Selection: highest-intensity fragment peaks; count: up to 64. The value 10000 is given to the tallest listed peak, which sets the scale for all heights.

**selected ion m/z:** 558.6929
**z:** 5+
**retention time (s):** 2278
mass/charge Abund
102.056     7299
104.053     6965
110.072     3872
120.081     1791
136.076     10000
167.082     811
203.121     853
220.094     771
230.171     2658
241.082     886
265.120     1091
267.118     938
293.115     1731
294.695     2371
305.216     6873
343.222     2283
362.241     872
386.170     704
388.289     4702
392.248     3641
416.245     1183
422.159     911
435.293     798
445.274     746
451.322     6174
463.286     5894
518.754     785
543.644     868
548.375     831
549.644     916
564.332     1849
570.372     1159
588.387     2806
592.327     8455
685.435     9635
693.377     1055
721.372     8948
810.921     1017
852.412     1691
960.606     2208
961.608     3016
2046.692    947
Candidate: (tmtpro)-SAEEMYEEMMHK(tmtpro)PHK(tmtpro)
Conf.: 99%
Also possible: none
Molecular formula: C103[13C]21H196N24[15N]6O35S3; Monoisotopic mass: 2788.4168 Da; Intensity explained: 78%; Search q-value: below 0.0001; Protein match: Protein piccolo (Pclo, Q9QYX7); Protein's organism: Mus musculus; Neutral mass: 2788.428 Da; Stretches of unproven order: Y6-K12
Labelled peaks:
102.06,immonium E
104.05,immonium M
110.07,immonium H
136.08,immonium Y
265.12,internal YE-CO
293.12,internal YE
294.70,y2++
305.22,tag ion
343.22,y3++
392.25,b1
422.16,internal YEE
435.29,a2
445.27,b2-H2O
451.32,y1
463.29,b2
564.33,a3
570.37,y2-H2O
588.39,y2
592.33,b3
685.44,y3
693.38,a4
721.37,b4
852.41,b5

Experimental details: The sample material stems from Mus musculus. Medial prefrontal cortex lysed in SDS buffer with protease inhibitors, reduced with DTT, alkylated with iodoacetamide, acetone precipitated, digested, TMT labelled; LC-MS/MS on Orbitrap Fusion Lumos. Sample details: material: medial prefrontal cortex. Proteins were cut into peptides with trypsin. What were the spectra measured on? Orbitrap Fusion Lumos.